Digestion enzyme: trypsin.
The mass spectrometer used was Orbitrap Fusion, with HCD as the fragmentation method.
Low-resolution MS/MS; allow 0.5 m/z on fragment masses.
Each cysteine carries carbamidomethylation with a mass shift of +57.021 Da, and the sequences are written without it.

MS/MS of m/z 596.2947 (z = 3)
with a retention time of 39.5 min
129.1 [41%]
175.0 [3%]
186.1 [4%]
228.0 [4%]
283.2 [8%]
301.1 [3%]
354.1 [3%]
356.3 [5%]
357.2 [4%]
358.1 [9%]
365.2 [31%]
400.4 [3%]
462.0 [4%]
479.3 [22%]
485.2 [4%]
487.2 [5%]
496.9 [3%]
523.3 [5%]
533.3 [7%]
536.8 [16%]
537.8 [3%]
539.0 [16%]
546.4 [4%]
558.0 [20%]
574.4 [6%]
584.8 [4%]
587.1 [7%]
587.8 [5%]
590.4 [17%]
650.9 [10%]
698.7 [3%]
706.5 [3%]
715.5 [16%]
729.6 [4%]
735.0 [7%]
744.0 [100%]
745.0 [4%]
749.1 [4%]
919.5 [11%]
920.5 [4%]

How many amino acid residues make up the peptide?
16 residues in total.

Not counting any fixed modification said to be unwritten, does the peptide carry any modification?
No modifications to list.

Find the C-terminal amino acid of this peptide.
Residue: arginine (R).

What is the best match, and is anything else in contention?
DGKGEIDDIDNLGNRR
Estimated confidence: 99%

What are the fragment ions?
{"175.0": "y1", "283.2": "b3-H2O", "301.1": "b3", "358.1": "b4 or b7^2", "365.2": "y6^2", "479.3": "y8^2", "487.2": "b5", "536.8": "y9^2", "558.0": "y15^3", "590.4": "prec-H2O^3", "650.9": "y11^2", "715.5": "y12^2 or b7", "729.6": "y6", "744.0": "y13^2"}

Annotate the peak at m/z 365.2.
That peak, m/z 365.2, is y6^2: the last 6 residues (NLGNRR), charge 2+.

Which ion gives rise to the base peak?
The ion at m/z 744.0 is y13^2, corresponding to the last 13 residues (GEIDDIDNLGNRR), charge 2+.

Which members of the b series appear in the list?
b3 and b5.

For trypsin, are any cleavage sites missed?
Cleavage was missed after K3 and R15, for a total of 2.